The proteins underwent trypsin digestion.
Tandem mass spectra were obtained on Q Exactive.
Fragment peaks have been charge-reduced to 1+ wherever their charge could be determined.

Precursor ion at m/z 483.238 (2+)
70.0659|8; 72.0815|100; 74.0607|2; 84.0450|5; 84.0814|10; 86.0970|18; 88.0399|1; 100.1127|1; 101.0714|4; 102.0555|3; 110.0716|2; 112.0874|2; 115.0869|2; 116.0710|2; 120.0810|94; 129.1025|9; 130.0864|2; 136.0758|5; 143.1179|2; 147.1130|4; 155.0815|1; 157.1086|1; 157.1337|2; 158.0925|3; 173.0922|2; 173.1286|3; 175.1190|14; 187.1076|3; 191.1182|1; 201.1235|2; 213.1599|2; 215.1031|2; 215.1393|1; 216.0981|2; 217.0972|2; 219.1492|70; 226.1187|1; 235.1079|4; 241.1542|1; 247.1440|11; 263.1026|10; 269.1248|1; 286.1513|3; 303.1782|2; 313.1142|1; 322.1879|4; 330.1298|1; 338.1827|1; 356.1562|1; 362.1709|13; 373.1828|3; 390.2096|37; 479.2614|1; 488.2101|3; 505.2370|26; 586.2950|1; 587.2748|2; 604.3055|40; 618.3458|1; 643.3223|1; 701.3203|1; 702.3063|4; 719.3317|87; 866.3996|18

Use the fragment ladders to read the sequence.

Since the precursor at m/z 483.238 has charge 2+, its neutral mass is 964.461 Da.

y ions: C-terminus first, starting mass water plus a proton (19.018):
y1 175.1190: +156.1012 = R
y2 303.1782: +128.0592 = Q
y3 390.2096: +87.0314 = S
y4 505.2370: +115.0274 = D
y5 604.3055: +99.0685 = V
y6 719.3317: +115.0262 = D
y7 866.3996: +147.0679 = F
The gap from the last y ion to the whole peptide (MH+) is 99.07, which corresponds to V

b series, N-terminal residue first, counted from a proton (1.007):
b2 247.1440: +246.1367 = possibly F + V (order not shown)
b3 362.1709: +115.0269 = D

The peptide in the match is VFDVDSQR, at 964.461 Da by calculation.

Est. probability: 99%
Fragment matches: [(72.0815, "immonium V"), (120.0810, "immonium F"), (719.3317, "y(6)"), (219.1492, "a(2)"), (604.3055, "y(5)"), (390.2096, "y(3)"), (505.2370, "y(4)"), (866.3996, "y(7)"), (175.1190, "y(1)"), (362.1709, "b(3)"), (247.1440, "b(2)"), (263.1026, "FD internal"), (84.0450, "immonium Q-NH3"), (101.0714, "immonium Q"), (702.3063, "y(6)-NH3"), (235.1079, "FD-CO internal"), (187.1076, "DV-CO internal"), (286.1513, "y(2)-NH3"), (488.2101, "y(4)-NH3"), (373.1828, "y(3)-NH3"), (158.0925, "y(1)-NH3"), (303.1782, "y(2)"), (112.0874, "immonium R-NH3"), (216.0981, "SQ internal"), (215.1031, "DV internal"), (587.2748, "y(5)-NH3"), (330.1298, "DVD internal"), (701.3203, "y(6)-H2O"), (157.1086, "y(1)-H2O"), (88.0399, "immonium D"), (586.2950, "y(5)-H2O")]